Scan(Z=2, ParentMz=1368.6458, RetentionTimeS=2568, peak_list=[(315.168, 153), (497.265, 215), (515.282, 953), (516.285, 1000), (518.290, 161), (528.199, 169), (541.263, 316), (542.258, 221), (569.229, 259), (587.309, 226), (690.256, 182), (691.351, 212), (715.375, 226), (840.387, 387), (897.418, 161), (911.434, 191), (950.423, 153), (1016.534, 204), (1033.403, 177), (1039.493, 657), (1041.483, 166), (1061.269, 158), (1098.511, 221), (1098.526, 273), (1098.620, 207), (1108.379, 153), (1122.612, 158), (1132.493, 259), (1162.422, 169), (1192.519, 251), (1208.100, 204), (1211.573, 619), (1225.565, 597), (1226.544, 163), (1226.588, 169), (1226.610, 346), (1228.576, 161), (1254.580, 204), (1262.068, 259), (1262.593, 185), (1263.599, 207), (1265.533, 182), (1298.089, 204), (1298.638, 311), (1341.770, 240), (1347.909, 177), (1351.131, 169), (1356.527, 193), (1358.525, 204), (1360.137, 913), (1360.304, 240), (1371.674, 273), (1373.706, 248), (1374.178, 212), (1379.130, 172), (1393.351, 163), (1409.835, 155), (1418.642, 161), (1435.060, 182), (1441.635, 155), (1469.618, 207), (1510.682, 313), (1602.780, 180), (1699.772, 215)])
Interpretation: AAATPEPAMAQPDSTAPEGATGQAPPSSK
Certainty: 0.90
Modifications: none
Molecular formula: C114H182N32O44S
Calculated monoisotopic mass: 2735.2708 Da
Backbone bonds with an ion: 8 of 28
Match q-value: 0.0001
From protein: CaM kinase-like vesicle-associated protein (CAMKV, Q8NCB2)
Taxon: Homo sapiens
Neutral mass: 2735.277 Da
Explained peaks:
315.168,b4
497.265,y5-H2O
515.282,y5
541.263,b6
691.351,b8-H2O
840.387,b9
911.434,b10
1039.493,b11
1041.483,y22-NH3^2
1098.511,y23^2
1211.573,y25^2
1226.610,y13
1262.068,y26^2
1360.137,parent-NH3^2
1510.682,b16

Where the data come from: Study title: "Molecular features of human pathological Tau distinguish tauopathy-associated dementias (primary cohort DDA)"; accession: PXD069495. Species of origin: Homo sapiens. Recorded for this sample: material: cerebral cortex; clinical group: Alzheimer disease; extract: sarkosyl-insoluble fraction. Digested with trypsin. Acquired on timsTOF Pro.